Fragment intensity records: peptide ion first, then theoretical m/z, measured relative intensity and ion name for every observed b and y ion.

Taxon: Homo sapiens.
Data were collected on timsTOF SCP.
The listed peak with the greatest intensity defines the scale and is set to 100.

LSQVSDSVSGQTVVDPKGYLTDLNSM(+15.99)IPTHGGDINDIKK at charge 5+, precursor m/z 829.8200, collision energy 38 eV
275.2078	74	y2
329.1819	55	b3
388.2918	100	y3
428.2504	68	b4
515.2824	23	b5
548.7909	82	y10++
630.3093	86	b6
647.8411	45	y12++
704.3832	13	y13++
717.3414	47	b7
730.4457	31	y6
816.4098	65	b8
821.4169	41	y15++
878.4384	60	y16++
902.4942	38	y8
903.4418	29	b9
934.9803	47	y17++
959.5156	15	y9
960.4633	33	b10
992.4938	90	y18++
1088.5219	53	b11
1099.5597	42	y20++
1189.5696	33	b12
1209.6022	99	y22++

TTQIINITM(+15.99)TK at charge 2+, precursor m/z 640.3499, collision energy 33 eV
331.1612	67	b3
395.1959	58	y3
444.2453	100	b4
496.2436	74	y4
557.3293	96	b5
609.3276	32	y5
671.3723	71	b6
723.3705	47	y6
836.4546	24	y7
949.5387	56	y8
1077.5973	13	y9

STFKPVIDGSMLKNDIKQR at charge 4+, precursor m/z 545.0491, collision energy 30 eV
431.2725	57	y3
451.2643	38	y7++
464.2504	23	b4
507.8064	56	y8++
544.3566	67	y4
645.3533	71	y11++
659.3835	21	y5
660.3715	46	b6
702.8668	67	y12++
759.4089	58	y13++
759.9029	64	b14++
773.4265	53	y6
901.5214	49	y7
1014.6055	100	y8

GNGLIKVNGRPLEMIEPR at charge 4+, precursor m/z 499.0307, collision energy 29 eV
272.1717	55	y2
401.2143	48	y3
427.2481	50	b9++
492.7628	39	y8++
514.2984	100	y4
583.3562	25	b6
599.3240	52	y10++
645.3389	34	y5
656.3455	66	y11++
705.8798	74	y12++
740.4086	19	b14++
769.9272	64	y13++
774.3815	19	y6
826.4692	7	y14++
887.4655	25	y7
984.5182	37	y8

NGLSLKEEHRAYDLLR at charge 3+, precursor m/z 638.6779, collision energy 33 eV
285.1557	64	b3
372.1878	100	b4
401.2871	24	y3
453.7614	67	y7++
485.2718	44	b5
516.3140	37	y4
522.2909	82	y8++
586.8122	76	y9++
618.3282	37	b11++
651.3335	65	y10++
679.3774	31	y5
699.8599	47	b12++
715.3810	43	y11++
742.4094	51	b7
750.4145	8	y6
757.3734	70	b13++
771.9230	68	y12++
815.4390	99	y13++
870.4574	73	b15++
871.4520	25	b8
871.9810	24	y14++
900.4918	30	y15++
906.5156	35	y7

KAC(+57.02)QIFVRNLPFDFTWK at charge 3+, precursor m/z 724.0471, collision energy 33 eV
333.1921	45	y2
360.1700	53	b3
434.2398	67	y3
488.2286	31	b4
559.3004	73	b9++
581.3082	28	y4
584.2953	8	y9++
601.3126	58	b5
662.3458	42	y10++
696.3351	56	y5
795.4165	70	b13++
841.9563	29	y13++
847.4495	28	b7
868.9507	46	b14++
905.9856	66	y14++
940.4564	100	y7
986.0009	18	y15++
1021.5195	90	y16++
1167.5834	12	y9

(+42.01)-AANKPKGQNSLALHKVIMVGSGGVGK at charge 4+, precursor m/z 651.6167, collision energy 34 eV
299.1350	47	b3
303.2027	56	y3
355.2032	84	b7++
360.2242	19	y4
417.2456	97	y5
419.2325	45	b8++
427.2299	57	b4
476.2540	42	b9++
504.2776	76	y6
519.7700	58	b10++
561.2991	95	y7
566.3314	100	y12++
634.8608	47	y13++
652.3777	91	b6
660.3675	46	y8
668.3726	55	b13++
691.4028	41	y14++
709.3992	21	b7
726.9214	100	y15++
736.9020	75	b14++
783.4634	42	y16++
791.4080	34	y9
800.9495	65	b15++
826.9794	83	y17++
837.4577	44	b8
850.4838	75	b16++
884.0009	37	y18++
904.4921	49	y10
907.0258	65	b17++
951.5007	42	b9
972.5460	28	b18++
976.5410	17	y20++
1003.5605	36	y11
1131.6554	50	y12
1222.6538	36	b12

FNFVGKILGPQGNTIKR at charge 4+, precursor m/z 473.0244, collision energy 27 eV
262.1186	25	b2
303.2139	17	y2
408.7379	48	y7++
409.1870	51	b3
416.2980	41	y3
457.2643	100	y8++
485.7751	74	y9++
517.3456	46	y4
537.3107	8	b10++
542.3171	45	y10++
598.8591	99	y11++
631.3886	10	y5
688.4100	77	y6
691.4174	55	y13++
806.4559	21	b7
816.4686	43	y7
1083.6270	51	y10